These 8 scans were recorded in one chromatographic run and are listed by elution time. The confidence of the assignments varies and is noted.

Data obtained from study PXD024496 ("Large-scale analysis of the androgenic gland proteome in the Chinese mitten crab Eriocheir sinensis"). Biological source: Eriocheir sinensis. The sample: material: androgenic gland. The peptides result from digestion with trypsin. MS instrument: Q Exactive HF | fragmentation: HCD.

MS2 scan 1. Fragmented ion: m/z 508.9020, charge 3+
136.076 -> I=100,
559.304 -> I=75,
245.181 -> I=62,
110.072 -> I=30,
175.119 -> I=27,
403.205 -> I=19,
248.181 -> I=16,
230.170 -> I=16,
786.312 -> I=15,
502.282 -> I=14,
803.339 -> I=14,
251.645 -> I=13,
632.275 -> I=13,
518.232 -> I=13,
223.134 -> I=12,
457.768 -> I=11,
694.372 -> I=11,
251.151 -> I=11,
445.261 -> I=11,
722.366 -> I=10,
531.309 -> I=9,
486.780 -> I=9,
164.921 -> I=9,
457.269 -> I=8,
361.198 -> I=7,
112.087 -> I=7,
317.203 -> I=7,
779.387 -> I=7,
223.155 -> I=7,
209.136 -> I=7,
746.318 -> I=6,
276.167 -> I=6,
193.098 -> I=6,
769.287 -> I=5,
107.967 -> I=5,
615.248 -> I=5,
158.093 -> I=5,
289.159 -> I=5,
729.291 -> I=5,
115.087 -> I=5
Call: [+229.1629]-SQGGYGNNDNNR
Chance of being right: 0.99
Cleavages seen: 11 of 11 | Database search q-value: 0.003 | Precursor neutral mass: 1523.684 Da | Residues whose order the peaks leave open: none
Labelled peaks: imm(R-NH3) 112.087, imm(Y) 136.076, y1-NH3 158.093, y1 175.119, tag ion 230.170, y2 289.159, b1 317.203, y3 403.205, b2 445.261, b3 502.282, y4 518.232, a4 531.309, b4 559.304, y5-NH3 615.248, y5 632.275, a5 694.372, b5 722.366, y6-NH3 729.291, y6 746.318, b6 779.387, y7-NH3 786.312, y7 803.339

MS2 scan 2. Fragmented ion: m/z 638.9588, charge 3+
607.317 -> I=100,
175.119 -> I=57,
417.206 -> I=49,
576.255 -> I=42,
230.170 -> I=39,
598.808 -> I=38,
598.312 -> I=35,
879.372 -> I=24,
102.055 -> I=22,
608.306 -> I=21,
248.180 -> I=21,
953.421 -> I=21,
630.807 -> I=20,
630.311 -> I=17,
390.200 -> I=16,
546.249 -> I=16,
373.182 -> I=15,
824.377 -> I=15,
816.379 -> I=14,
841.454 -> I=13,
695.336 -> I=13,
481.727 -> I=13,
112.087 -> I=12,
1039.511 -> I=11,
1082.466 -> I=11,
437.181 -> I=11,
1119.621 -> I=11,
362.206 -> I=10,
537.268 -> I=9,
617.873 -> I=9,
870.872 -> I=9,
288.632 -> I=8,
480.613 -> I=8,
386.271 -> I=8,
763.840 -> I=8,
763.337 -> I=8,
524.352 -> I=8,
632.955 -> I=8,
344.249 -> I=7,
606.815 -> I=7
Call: [+229.1629]-C[+57.0215]FASEEETRPC[+57.0215]SGR
Chance of being right: 0.99
Cleavages seen: 9 of 13 | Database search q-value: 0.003 | Precursor neutral mass: 1913.855 Da | Residues whose order the peaks leave open: T8-R9, P10-G13
Labelled peaks: imm(E) 102.055, imm(R-NH3) 112.087, y1 175.119, tag ion 230.170, y5 2+ 288.632, a1 362.206, b1 390.200, y7 2+ 417.206, y8 2+ 481.727, b2 537.268, y9 2+ 546.249, y5 576.255, b3 608.306, prec-H2O 3+ 632.955, b4 695.336, y13 2+ 763.337, y13 2+ M+1 763.840, y7-NH3 816.379, b5 824.377, b13 2+ 870.872, b6 953.421, b7 1082.466

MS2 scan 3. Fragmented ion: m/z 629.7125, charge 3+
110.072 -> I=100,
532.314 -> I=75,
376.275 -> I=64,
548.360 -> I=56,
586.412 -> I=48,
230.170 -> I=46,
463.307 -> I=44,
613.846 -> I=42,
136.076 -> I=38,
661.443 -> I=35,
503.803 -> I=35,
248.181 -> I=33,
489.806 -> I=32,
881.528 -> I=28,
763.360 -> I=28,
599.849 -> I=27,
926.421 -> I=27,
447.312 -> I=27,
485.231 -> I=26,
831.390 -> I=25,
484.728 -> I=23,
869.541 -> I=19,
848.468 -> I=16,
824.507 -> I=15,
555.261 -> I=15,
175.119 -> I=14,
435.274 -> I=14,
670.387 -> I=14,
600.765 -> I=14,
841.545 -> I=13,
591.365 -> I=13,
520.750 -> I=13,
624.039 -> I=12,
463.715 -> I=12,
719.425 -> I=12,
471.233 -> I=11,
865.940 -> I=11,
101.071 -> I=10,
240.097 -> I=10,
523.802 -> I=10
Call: [+229.1629]-IRDAIAHGYITAK[+229.1629]
Chance of being right: 0.95
Cleavages seen: 7 of 12 | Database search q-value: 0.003 | Precursor neutral mass: 1886.116 Da | Residues whose order the peaks leave open: I1-A6
Labelled peaks: imm(H) 110.072, imm(Y) 136.076, tag ion 230.170, y1 376.275, b6 2+ 435.274, y2 447.312, HGYI internal 471.233, b7 2+ 503.803, b8-NH3 2+ 523.802, b8 2+ 532.314, y3 548.360, b9 2+ 613.846, prec-NH3 3+ 624.039, y4 661.443, b10 2+ 670.387, y5 824.507, a6 841.545, b6 869.541, y6 881.528

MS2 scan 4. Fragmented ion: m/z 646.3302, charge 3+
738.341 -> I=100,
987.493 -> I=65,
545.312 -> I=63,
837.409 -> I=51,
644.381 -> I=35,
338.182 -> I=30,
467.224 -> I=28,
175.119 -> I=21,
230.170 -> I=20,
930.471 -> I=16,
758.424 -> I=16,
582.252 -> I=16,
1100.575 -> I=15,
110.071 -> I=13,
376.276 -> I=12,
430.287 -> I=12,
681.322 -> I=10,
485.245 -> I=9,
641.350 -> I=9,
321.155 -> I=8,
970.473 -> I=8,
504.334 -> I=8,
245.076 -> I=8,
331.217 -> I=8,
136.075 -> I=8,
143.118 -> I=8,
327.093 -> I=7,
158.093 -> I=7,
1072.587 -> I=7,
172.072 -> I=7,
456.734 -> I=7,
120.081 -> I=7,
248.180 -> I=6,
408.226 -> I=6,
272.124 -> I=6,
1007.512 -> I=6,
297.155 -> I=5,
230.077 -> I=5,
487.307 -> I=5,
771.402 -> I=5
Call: [+229.1629]-TVDVNGDGLVGVDEYR
Chance of being right: 0.99
Cleavages seen: 14 of 15 | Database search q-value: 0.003 | Precursor neutral mass: 1935.969 Da | Residues whose order the peaks leave open: G6-D7
Labelled peaks: imm(Y) 136.075, y1-NH3 158.093, NG internal 172.072, y1 175.119, GDG internal 230.077, tag ion 230.170, DE internal 245.076, GVD internal 272.124, y2-NH3 321.155, b1 331.217, y2 338.182, b2 430.287, y3 467.224, b3 545.312, y4 582.252, b4 644.381, y5 681.322, y6 738.341, b5 758.424, y7 837.409, b7 930.471, b8-NH3 970.473, b8 987.493, y9 1007.512, a9 1072.587, b9 1100.575

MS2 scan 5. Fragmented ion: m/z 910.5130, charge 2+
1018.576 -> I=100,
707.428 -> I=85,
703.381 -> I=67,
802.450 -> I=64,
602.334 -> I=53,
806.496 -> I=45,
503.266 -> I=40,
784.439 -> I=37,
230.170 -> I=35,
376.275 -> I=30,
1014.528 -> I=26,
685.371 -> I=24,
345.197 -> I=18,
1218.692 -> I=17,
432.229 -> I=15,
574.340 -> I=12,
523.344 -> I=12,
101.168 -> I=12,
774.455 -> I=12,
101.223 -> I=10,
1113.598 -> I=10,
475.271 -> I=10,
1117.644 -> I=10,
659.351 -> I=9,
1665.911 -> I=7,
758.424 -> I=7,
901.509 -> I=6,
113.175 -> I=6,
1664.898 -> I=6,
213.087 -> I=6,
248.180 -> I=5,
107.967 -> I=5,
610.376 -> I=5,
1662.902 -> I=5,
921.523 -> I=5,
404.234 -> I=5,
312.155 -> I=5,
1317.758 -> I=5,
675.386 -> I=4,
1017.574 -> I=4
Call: [+229.1629]-DSAVTVPDVPSFK[+229.1629]
Chance of being right: 0.99
Cleavages seen: 12 of 12 | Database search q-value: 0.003 | Precursor neutral mass: 1819.011 Da | Residues whose order the peaks leave open: none
Labelled peaks: PD internal 213.087, tag ion 230.170, VPD internal 312.155, b1 345.197, y1 376.275, a2 404.234, b2 432.229, a3 475.271, b3 503.266, y2 523.344, a4 574.340, b4 602.334, y3 610.376, a5 675.386, b5-H2O 685.371, b5 703.381, y4 707.428, a6 774.455, b6-H2O 784.439, b6 802.450, y5 806.496, prec-H2O 2+ 901.509, y6 921.523, b8 1014.528, y7 1018.576, b9 1113.598, y8 1117.644, y9 1218.692, y10 1317.758

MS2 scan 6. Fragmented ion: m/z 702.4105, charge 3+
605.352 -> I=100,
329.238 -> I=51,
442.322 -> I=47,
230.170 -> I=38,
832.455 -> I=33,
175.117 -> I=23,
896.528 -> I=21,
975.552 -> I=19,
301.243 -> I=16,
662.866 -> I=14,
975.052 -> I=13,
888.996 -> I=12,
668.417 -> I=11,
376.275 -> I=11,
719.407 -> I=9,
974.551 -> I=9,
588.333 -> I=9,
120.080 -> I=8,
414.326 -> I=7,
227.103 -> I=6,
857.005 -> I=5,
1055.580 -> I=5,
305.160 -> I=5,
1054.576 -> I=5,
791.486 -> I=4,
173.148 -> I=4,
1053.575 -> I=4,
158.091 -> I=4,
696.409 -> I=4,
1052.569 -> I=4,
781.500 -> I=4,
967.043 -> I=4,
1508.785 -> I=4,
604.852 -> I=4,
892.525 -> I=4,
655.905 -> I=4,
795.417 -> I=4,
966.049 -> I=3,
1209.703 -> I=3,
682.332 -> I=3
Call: none found
Precursor neutral mass: 2104.210 Da

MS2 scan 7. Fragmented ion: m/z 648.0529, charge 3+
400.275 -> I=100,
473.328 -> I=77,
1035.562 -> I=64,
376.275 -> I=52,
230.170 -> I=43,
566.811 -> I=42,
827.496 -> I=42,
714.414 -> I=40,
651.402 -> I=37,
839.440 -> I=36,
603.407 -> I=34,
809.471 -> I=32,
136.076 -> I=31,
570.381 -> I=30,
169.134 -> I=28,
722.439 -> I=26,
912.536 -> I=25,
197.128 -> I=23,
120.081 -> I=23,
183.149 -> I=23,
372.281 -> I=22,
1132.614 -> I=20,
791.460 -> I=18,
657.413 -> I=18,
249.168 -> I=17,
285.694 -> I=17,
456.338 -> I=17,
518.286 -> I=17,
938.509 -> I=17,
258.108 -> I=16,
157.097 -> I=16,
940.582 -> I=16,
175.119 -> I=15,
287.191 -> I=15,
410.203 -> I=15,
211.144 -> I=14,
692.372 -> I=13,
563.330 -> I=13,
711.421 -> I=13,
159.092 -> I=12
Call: [+229.1629]-LIFPPDYPLSPPK[+229.1629]
Chance of being right: 0.90
Cleavages seen: 7 of 12 | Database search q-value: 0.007 | Precursor neutral mass: 1941.137 Da | Residues whose order the peaks leave open: L1-I2, P4-D6, Y7-L9
Labelled peaks: imm(F) 120.081, imm(Y) 136.076, tag ion 230.170, y3 2+ 285.694, y1 376.275, b2 456.338, y2 473.328, y3 570.381, b3 603.407, y4 657.413, b6 912.536

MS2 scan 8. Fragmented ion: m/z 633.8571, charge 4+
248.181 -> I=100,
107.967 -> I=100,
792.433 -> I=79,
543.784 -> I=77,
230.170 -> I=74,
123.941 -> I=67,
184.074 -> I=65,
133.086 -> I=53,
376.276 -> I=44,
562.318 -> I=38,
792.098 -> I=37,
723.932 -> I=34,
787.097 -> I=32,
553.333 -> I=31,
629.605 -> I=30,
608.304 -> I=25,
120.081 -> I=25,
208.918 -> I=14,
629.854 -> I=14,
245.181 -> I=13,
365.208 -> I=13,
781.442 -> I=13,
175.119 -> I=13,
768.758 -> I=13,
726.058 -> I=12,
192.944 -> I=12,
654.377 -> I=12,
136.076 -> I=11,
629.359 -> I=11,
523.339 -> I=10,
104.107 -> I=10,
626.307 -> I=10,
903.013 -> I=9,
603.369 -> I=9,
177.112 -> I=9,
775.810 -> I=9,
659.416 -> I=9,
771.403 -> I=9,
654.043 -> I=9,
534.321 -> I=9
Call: [+229.1629]-EVDRLEDELVNEK[+229.1629]EK[+229.1629]
Chance of being right: 0.95
Cleavages seen: 8 of 14 | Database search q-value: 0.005 | Precursor neutral mass: 2531.399 Da | Residues whose order the peaks leave open: E1-D3, L5-E6, L9-V10, E12-E14
Labelled peaks: tag ion 230.170, b4 2+ 365.208, y1 376.276, b7 2+ 543.784, y5 2+ 553.333, b8 2+ 608.304, prec-H2O 4+ 629.359, prec-NH3 4+ 629.605, prec-NH3 4+ M+1 629.854, y12 3+ 654.043, y12 3+ M+1 654.377, y7 2+ 659.416, y8 2+ 723.932, b11 2+ 771.403, y9 2+ 781.442